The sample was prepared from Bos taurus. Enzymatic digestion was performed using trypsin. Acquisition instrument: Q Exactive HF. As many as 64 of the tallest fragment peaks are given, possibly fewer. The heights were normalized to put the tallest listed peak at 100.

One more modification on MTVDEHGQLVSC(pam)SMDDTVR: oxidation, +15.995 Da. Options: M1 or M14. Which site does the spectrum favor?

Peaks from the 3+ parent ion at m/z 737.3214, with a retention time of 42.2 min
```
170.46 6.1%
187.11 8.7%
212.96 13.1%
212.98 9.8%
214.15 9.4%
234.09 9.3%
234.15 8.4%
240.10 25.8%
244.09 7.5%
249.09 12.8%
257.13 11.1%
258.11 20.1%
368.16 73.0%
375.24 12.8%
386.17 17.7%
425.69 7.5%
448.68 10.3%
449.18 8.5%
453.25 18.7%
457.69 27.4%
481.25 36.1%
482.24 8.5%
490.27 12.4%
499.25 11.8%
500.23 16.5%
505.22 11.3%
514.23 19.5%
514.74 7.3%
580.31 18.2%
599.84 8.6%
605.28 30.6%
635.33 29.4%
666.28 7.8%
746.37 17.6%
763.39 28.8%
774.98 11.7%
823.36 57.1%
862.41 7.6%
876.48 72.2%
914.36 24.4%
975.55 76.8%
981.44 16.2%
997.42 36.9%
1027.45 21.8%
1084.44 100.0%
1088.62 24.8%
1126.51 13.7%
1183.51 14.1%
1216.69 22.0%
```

y7 at 823.36, y8 at 997.42 and y9 at 1084.44 will fit M1 but will not fit M14. It sits on M1: M(ox)TVDEHGQLVSC(pam)SMDDTVR.

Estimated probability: 99%
Peaks accounted for: b2 249.09 | y3 375.24 | b8-H2O++ 448.68 | b8-NH3++ 449.18 | b8++ 457.69 | y4 490.27 | b9-H2O++ 505.22 | b9++ 514.23 | y5 605.28 | y7 823.36 | b8 914.36 | y17++ 981.44 | y8 997.42 | b9 1027.45 | y9 1084.44 | b10 1126.51 | y10 1183.51
Probable second peptide in the scan: EQQIVIQSSGGLSK, 2+, precursor 737.40. Ions: y2 234.15 | b2 258.11 | b3 386.17 | b4 499.25 | y7 635.33 | y8 763.39 | y9 876.48 | y10 975.55 | y12 1216.69